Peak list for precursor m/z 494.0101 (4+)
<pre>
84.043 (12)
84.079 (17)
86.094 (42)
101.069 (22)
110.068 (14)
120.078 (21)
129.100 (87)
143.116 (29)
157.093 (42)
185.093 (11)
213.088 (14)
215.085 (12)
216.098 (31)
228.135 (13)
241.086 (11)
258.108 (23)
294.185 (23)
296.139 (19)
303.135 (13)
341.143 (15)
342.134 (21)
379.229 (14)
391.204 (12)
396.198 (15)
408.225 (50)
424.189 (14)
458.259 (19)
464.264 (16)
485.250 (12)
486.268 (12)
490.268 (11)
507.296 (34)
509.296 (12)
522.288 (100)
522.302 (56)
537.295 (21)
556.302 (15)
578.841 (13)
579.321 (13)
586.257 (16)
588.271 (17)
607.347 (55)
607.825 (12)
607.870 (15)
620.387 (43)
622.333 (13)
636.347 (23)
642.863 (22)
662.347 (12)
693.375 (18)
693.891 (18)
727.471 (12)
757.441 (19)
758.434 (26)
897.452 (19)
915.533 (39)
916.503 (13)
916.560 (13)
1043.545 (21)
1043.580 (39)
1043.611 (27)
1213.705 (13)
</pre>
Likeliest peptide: GVSSQETAGIGASAHLVNFK
Confidence in the match: 0.99
PTMs: none
Calculated monoisotopic mass: 1972.0014 Da
Error: +5.0 ppm
Measured neutral mass: 1972.011 Da
Fragment matches:
<pre>
84.043 (12) <?>
84.079 (17) <?>
86.094 (42) <imm(L/I)>
101.069 (22) <?>
110.068 (14) <?>
120.078 (21) <imm(F)>
129.100 (87) <?>
143.116 (29) <?>
157.093 (42) <?>
185.093 (11) <?>
213.088 (14) <?>
215.085 (12) <?>
216.098 (31) <int(GAS)>
228.135 (13) <int(GIG)>
241.086 (11) <?>
258.108 (23) <?>
294.185 (23) <y2+>
296.139 (19) <int(SAH)>
303.135 (13) <int(SSQ)>
341.143 (15) <?>
342.134 (21) <?>
379.229 (14) <y6++>
391.204 (12) <y3-NH3+>
396.198 (15) <?>
408.225 (50) <y3+>
424.189 (14) <?>
458.259 (19) <y8++>
464.264 (16) <int(HLVN)>
485.250 (12) <?>
486.268 (12) <?>
490.268 (11) <y4-NH3+>
507.296 (34) <y4+>
509.296 (12) <?>
522.288 (100) <y10++>
522.302 (56) <?>
537.295 (21) <?>
556.302 (15) <?>
578.841 (13) <y11++>
579.321 (13) <?>
586.257 (16) <?>
588.271 (17) <b6+>
607.347 (55) <y12++>
607.825 (12) <?>
607.870 (15) <?>
620.387 (43) <y5+>
622.333 (13) <?>
636.347 (23) <?>
642.863 (22) <y13++>
662.347 (12) <?>
693.375 (18) <y14++>
693.891 (18) <?>
727.471 (12) <?>
757.441 (19) <y6+>
758.434 (26) <?>
897.452 (19) <?>
915.533 (39) <?>
916.503 (13) <?>
916.560 (13) <?>
1043.545 (21) <?>
1043.580 (39) <y10+>
1043.611 (27) <?>
1213.705 (13) <?>
</pre>

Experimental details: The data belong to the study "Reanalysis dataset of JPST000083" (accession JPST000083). organism=Homo sapiens. Sample conditions: strain: 414C2 induced pluripotent stem cell line; material: cells. The digest was prepared with trypsin. Measurements were performed with TripleTOF 5600 as the instrument.